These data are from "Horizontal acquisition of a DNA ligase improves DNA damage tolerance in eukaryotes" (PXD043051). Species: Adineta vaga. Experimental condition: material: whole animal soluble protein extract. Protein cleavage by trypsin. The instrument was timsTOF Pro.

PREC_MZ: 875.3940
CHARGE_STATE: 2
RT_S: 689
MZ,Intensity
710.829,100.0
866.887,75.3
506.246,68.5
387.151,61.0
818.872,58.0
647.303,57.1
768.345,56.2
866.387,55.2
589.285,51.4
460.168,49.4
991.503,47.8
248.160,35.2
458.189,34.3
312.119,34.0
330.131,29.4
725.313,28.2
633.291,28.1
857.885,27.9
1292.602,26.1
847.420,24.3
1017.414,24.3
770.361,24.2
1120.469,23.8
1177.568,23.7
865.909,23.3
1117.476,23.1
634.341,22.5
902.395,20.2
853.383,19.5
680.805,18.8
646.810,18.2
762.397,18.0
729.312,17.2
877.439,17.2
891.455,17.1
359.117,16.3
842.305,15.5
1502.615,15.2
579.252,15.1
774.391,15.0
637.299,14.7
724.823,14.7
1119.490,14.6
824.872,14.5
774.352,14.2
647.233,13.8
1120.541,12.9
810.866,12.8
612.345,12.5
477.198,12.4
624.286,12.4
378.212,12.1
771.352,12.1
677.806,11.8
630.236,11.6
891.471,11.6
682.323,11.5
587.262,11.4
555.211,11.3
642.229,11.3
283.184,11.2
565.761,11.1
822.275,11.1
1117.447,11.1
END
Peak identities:
248.160 → y2
506.246 → y4
634.341 → y5
762.397 → y6
991.503 → y8
1120.541 → y9
1177.568 → y10
589.285 → y10++
1292.602 → y11
646.810 → y11++
682.323 → y12++
387.151 → b4
458.189 → b5
630.236 → b7
1502.615 → b14
555.211 → b6-H2O
842.305 → b9-H2O
866.387 → parent-H2O++
866.887 → parent-NH3++
Candidates:
- AT[Formyl]DAADGETQQKEETK (45%)
- [Formyl]-ATDAADGETQQKEETK (45%)
Same sequence; the site is what is uncertain.
From protein: Dynein light chain (EDS130_LOCUS6120, A0A813UEE4)
Neutral mass: 1748.773 Da